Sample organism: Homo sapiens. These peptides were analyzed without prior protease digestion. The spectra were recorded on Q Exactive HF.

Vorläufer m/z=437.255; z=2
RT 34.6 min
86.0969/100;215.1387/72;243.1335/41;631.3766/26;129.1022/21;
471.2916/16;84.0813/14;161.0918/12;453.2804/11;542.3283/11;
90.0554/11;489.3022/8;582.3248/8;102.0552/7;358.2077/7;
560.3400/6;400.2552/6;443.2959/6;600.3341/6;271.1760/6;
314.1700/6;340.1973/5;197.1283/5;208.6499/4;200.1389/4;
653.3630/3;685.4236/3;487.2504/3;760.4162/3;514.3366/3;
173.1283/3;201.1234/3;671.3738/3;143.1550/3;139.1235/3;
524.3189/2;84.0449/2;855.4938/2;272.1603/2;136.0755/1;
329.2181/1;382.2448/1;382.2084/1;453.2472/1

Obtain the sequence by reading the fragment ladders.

The uncharged mass of the precursor at m/z 437.255 (2+) is 872.495 Da.

y ladder, starting at 19.018 for water plus a proton, read from the C-terminus:
y1 90.0554: +71.0376 = A
y2 161.0918: +71.0364 = A
y? 489.3022: +328.2104 = an open gap
y? 560.3400: +71.0378 = A
y? 631.3766: +71.0366 = A
y? 760.4162: +129.0396 = E
Gap from the last y ion to MH+: 113.09 = L/I

b series, N-terminal residue first, counted from a proton (1.007):
b2 243.1335: +242.1262 = possibly E + L/I, or K + N
b3 314.1700: +71.0365 = A
b? 600.3341: +286.1641 = an open gap
Whole peptide (MH+, less water) minus the last b ion: 255.16 = possibly R + V

Given the precursor mass, the b ion at 600.3341 and the y ion at 489.3022 break bonds that are 215.13 apart: possibly K + S
Given the precursor mass, the b ion at 600.3341 and the y ion at 161.0918 break bonds that are 113.08 apart: L/I

From these steps alone: LEAA[gap 215.13]LAA. Read L as L or I.

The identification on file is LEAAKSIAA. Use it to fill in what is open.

The gap of 215.13 is KS, calculated 215.127.
Peptide mass: 872.497 Da (calculated).

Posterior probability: 0.99
Assigned peaks: imm E-H2O = 84.0449, imm K-NH3 = 84.0813, imm L/I = 86.0969, y1 = 90.0554, imm E = 102.0552, y2 = 161.0918, internal SI-CO = 173.1283, internal AK = 200.1389, internal SI = 201.1234, a2 = 215.1387, b2 = 243.1335, internal AAK = 271.1760, y6-NH3^2+ = 272.1603, b3 = 314.1700, internal KSI = 329.2181, internal AAKS = 358.2077, internal AKSI = 400.2552, y5-H2O = 471.2916, y5 = 489.3022, y6-H2O = 542.3283, y6 = 560.3400, b6-H2O = 582.3248, b6 = 600.3341, y7 = 631.3766, y8 = 760.4162